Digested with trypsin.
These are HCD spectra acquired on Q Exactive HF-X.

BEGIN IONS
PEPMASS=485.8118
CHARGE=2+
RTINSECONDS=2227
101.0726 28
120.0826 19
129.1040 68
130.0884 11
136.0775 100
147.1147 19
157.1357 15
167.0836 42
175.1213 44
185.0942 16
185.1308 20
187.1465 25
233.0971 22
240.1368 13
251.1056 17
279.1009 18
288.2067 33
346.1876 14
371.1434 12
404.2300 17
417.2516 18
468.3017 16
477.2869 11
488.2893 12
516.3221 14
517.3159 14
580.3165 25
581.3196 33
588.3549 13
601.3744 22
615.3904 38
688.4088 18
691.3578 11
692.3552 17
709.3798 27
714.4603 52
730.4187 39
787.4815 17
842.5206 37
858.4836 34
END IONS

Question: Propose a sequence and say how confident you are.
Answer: KQLLEAIR 99%

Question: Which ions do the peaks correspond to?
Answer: 175.1213 y1, 288.2067 y2, 488.2893 y4, 601.3744 y5, 714.4603 y6, 842.5206 y7, 240.1368 b2-NH3, 101.0726 Q immonium

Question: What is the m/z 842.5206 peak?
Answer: Ion y7 is the peak at m/z 842.5206: the last 7 residues (QLLEAIR), charge 1+.

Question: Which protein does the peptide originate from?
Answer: Glycerol-3-phosphate cytidylyltransferase (tagD, A0AB35FX84, Leuconostoc gelidum), residues 57 to 64; it is shared, with other genes numbering 2.

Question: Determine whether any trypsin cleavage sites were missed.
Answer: 1 skipped, after K1.